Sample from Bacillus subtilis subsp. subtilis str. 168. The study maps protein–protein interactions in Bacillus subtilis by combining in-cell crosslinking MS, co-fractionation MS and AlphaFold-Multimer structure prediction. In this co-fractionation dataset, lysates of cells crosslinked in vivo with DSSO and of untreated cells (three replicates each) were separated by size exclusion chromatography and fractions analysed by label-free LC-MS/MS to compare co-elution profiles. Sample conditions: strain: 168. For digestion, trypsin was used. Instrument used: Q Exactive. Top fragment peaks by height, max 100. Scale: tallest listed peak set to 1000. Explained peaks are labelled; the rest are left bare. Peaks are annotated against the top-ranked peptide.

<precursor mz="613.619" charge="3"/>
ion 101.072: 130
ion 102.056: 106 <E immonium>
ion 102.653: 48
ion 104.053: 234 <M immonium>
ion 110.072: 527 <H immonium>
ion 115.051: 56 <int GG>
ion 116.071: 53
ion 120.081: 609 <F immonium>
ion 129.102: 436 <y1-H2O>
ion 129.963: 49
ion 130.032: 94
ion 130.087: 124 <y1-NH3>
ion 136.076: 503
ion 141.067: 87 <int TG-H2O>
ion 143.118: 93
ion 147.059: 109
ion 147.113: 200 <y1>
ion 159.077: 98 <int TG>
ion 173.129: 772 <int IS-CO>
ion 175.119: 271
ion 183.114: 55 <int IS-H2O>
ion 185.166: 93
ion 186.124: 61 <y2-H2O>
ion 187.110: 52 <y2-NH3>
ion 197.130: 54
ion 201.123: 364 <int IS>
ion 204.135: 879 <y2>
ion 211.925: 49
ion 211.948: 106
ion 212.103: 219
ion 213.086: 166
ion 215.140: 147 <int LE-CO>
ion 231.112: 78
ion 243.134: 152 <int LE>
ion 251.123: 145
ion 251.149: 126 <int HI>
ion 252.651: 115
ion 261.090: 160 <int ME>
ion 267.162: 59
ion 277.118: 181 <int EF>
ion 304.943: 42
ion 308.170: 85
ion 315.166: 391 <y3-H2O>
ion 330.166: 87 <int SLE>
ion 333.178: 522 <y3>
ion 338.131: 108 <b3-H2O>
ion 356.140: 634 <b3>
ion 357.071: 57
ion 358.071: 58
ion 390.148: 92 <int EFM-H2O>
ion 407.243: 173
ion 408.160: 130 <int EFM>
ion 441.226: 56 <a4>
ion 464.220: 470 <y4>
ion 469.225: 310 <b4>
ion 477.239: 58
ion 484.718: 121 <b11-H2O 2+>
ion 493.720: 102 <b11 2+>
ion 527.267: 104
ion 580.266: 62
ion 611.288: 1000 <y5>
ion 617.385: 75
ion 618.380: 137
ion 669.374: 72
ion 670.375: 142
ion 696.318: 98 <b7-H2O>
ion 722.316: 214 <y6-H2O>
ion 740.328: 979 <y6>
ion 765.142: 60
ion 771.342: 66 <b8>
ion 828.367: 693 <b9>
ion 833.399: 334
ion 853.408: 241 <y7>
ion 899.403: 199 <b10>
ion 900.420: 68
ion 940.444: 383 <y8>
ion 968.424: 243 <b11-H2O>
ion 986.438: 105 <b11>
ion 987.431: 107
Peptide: MSHISTGGGASLEFMEGK
Estimated probability: 99%
Other contenders: none
Formula: C77H123N21O27S2
Calculated monoisotopic mass: 1837.8339 Da
Explained intensity: 76%
Bonds covered: 12 of 17
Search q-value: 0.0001
Taxon: Bacillus subtilis
Neutral mass: 1837.835 Da